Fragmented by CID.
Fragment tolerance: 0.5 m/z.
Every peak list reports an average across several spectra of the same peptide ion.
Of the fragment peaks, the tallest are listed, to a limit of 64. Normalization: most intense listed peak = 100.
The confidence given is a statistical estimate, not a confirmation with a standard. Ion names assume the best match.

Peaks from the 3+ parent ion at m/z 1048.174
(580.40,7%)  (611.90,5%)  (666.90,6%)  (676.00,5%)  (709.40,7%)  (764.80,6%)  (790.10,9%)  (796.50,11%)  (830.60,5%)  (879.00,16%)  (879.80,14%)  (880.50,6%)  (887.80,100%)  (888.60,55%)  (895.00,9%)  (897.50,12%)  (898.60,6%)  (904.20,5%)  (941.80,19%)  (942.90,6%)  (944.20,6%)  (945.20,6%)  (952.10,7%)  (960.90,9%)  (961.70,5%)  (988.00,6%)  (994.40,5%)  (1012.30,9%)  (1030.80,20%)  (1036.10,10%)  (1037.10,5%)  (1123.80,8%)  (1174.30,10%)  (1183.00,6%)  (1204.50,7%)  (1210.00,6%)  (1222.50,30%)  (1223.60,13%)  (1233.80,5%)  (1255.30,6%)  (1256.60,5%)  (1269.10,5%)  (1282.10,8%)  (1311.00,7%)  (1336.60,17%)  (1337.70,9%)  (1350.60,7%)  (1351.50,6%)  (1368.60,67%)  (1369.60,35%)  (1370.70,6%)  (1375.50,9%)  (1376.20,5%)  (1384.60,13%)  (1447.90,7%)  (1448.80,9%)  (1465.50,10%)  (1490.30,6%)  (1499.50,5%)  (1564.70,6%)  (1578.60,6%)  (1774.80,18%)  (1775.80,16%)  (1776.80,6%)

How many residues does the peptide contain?
The peptide has 29 residues.

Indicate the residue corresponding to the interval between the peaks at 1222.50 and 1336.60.
The gap comes to 114.10. The residue that fits is asparagine (N), residue mass 114.04.

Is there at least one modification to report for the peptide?
No, none to report.

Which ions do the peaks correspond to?
580.40  y5
709.40  y6
796.50  y7
897.50  y8
1012.30  y9
1222.50  y11
611.90  y11++
1336.60  y12
1578.60  y14
790.10  y14++
1774.80  y16
887.80  y16++
988.00  y18++
1255.30  b12
1368.60  b13
1564.70  b15
904.20  b17++
960.90  b18++
1123.80  b21++
1174.30  b22++
1282.10  b24++
1384.60  b26++
994.40  y9-H2O
1204.50  y11-H2O
879.00  y16-H2O++
1350.60  b13-H2O
895.00  b17-H2O++
1375.50  b26-H2O++ or b26-NH3++
1465.50  y13 or b14
898.60  y8 iso1
1223.60  y11 iso1
1337.70  y12 iso1
1369.60  b13 iso1
1775.80  y16 iso1

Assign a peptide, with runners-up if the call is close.
#1 KDDTFATTSNSSIPVLENPLDTSEGFQTK, probability 99%

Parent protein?
Peroxisomal membrane protein pex14 (pex14, O60065), residues 219 to 247.

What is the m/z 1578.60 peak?
The peak at m/z 1578.60 is the ion y14, which here means the last 14 residues (LENPLDTSEGFQTK), charge 1+.